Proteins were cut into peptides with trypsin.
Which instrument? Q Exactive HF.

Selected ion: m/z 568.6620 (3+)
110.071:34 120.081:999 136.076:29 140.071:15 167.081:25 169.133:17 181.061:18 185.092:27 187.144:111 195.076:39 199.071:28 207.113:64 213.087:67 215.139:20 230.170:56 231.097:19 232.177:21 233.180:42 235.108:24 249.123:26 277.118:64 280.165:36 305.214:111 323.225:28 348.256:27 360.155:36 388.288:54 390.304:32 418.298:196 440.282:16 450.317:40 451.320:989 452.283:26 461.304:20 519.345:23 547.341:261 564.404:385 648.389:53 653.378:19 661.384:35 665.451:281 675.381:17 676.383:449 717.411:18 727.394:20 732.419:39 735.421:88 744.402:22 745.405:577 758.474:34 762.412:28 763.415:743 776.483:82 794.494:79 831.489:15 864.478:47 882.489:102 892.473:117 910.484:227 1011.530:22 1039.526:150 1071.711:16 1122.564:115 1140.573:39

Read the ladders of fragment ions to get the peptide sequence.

The precursor is at m/z 568.6620, its charge is 3+, and its neutral mass is 1702.964 Da.

Beginning at water plus a proton (19.018), read the y ions from the C-terminus:
y1 451.320: +432.302 = K(+304.21)
y2 564.404: +113.084 = L/I
y3 665.451: +101.047 = T
y4 794.494: +129.043 = E
Spacing between the final y ion and MH+: 909.48 = a stretch that the mass alone does not identify

With a proton (1.007) as the starting point, the b ladder from the N-terminus reads:
b1 418.298: +417.291 = L/I with the terminal +304.21
b2 547.341: +129.043 = E
b3 676.383: +129.042 = E
b4 763.415: +87.032 = S
b5 910.484: +147.069 = F
b6 1039.526: +129.042 = E
b7 1140.573: +101.047 = T
Between the last b ion and the whole peptide (MH+ - H2O): 545.39 = possibly K(+304.21) + L/I (order not shown)

The peptide assignment is (tmtpro)-LEESFETLK(tmtpro), for which the calculated mass is 1702.964 Da. Caveat: nothing in these steps tells L from I.

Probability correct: 0.99
Peak identities: 120.081 = immonium F | 187.144 = internal-TL-CO | 207.113 = internal-SF-CO | 213.087 = internal-ET-H2O | 215.139 = internal-TL | 231.097 = internal-ET | 235.108 = internal-SF | 249.123 = internal-FE-CO | 277.118 = internal-FE | 305.214 = cleaved tag | 390.304 = a1 | 418.298 = b1 | 451.320 = y1 | 519.345 = a2 | 547.341 = b2 | 564.404 = y2 | 648.389 = a3 | 665.451 = y3 | 676.383 = b3 | 735.421 = a4 | 745.405 = b4-H2O | 763.415 = b4 | 776.483 = y4-H2O | 794.494 = y4 | 882.489 = a5 | 892.473 = b5-H2O | 910.484 = b5 | 1011.530 = a6 | 1039.526 = b6 | 1122.564 = b7-H2O | 1140.573 = b7